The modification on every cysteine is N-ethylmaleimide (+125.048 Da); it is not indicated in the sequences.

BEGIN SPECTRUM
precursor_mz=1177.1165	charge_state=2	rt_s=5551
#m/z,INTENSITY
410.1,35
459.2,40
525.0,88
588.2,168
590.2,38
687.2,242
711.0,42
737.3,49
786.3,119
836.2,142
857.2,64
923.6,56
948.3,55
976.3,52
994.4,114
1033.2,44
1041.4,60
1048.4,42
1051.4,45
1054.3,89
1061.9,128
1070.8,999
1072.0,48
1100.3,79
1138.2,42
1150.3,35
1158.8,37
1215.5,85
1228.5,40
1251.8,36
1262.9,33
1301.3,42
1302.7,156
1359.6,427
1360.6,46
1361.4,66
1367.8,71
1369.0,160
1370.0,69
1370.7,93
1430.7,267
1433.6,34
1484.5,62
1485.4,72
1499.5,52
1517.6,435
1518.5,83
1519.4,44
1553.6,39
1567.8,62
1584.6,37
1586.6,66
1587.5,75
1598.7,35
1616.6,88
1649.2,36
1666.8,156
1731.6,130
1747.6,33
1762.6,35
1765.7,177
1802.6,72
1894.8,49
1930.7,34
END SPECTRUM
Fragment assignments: y4 (459.2) | y5 +E (588.2) | y6 +V (687.2) | y7 +V (786.3) | y8 +A (857.2) | y10 +NE (1100.3) | y11 +D (1215.5) | y12 +S (1302.7) | y13 +G (1359.6) | y14 +A (1430.7) | y15 +S (1517.6) | y16 +V (1616.6) | y17 +D (1731.6) | y18 +A (1802.6) | y19 +Q (1930.7) | y21^2 +PI (1070.8) | b7 (737.3) | b8 +V (836.2) | b10 +SA (994.4) | b11 +G (1051.4) | b16 (1567.8) | b17 +V (1666.8) | b18 +V (1765.7) | b19 +E (1894.8) | y15-18 (1499.5) | y16-18 (1598.7) | y21-18^2 (1061.9) | b10-18 (976.3) | b18-18 (1747.6) | y13 M+1 (1360.6) | y15 M+1 (1518.5)
Proposed peptides:
1. VLPIQADVSAGSDNEAVVENVVK (0.99)
Formula: C101H169N27O37
Calculated monoisotopic mass: 2352.2173 Da
Share of listed intensity explained: 72%
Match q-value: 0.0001
Neutral mass: 2352.218 Da
Order taken from the database: V1-L2, P3-I4, N14-E15, N20-K23

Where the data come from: The proteins were cleaved with trypsin. Data were collected with CID fragmentation on Orbitrap Fusion Lumos. Low-resolution MS/MS; allow 0.5 m/z on fragment masses.